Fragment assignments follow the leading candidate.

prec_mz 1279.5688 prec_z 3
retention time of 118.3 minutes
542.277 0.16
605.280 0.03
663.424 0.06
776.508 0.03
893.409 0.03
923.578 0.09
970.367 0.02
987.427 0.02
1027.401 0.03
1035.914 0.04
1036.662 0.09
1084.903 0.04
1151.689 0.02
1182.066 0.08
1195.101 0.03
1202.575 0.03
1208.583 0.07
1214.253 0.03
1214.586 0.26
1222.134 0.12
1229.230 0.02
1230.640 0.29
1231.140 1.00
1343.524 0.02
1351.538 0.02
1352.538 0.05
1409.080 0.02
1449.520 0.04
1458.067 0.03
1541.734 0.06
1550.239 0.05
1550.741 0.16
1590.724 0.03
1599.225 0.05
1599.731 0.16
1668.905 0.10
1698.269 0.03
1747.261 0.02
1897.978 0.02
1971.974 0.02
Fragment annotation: y4 at 663.424 | y5 at 776.508 | y6 at 923.578 | y7 at 1036.662 | y8 at 1151.689 | y13 at 1668.905 | y15 at 1897.978 | y25²⁺ at 1599.225 | b5 at 893.409 | b9 at 1449.520 | b13²⁺ at 970.367 | b15²⁺ at 1084.903 | y25-H3PO4²⁺ at 1550.239 | y25-NH3²⁺ at 1590.724 | b3-H3PO4 at 542.277 | b9-H3PO4 at 1351.538 | b15-H3PO4²⁺ at 1035.914 | y25-H3PO4²⁺ iso1 at 1550.741 | y25²⁺ iso1 at 1599.731
Candidates:
  (tmt)-DNT(ph)PRS(ph)C(cam)NDYNNVNDSSNTQDIFISSLK(tmt) - 0.90
Mods: a TMT 6/10/11-plex tag on the N-terminus, phosphorylation on T3, phosphorylation on S6, carbamidomethylation on C7 and a TMT 6/10/11-plex tag on K28; Chemical formula: C147[13C]8H246N42[15N]2O63P2S; Monoisotopic mass: 3835.6803 Da; Precursor error: +1.1 ppm; Intensity explained: 35%; Bonds covered: 10 of 27; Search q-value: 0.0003; Precursor neutral mass: 3835.685 Da; Stretches of unproven order: D1-T3, P4-R5, S6-D9, Y10-V13, N14-D15, S16-Q20, S25-K28

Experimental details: The sample analysed here came from Plasmodium falciparum 3D7. Sample conditions: strain: 3D7 DiCre PP7-HA:loxP; material: schizonts (saponin-lysed parasite pellet); medium: RPMI 1640 with Albumax II in human erythrocytes; extract: SMOAC phosphopeptide enrichment, basic reversed-phase fractionation; tmt channels: vehicle (DMSO) vs rapamycin-induced PP7 disruption, 5 each; fraction: fraction 4. Peptides were generated by digestion with trypsin. The measurements used Orbitrap Eclipse as the mass spectrometer and CID for fragmentation.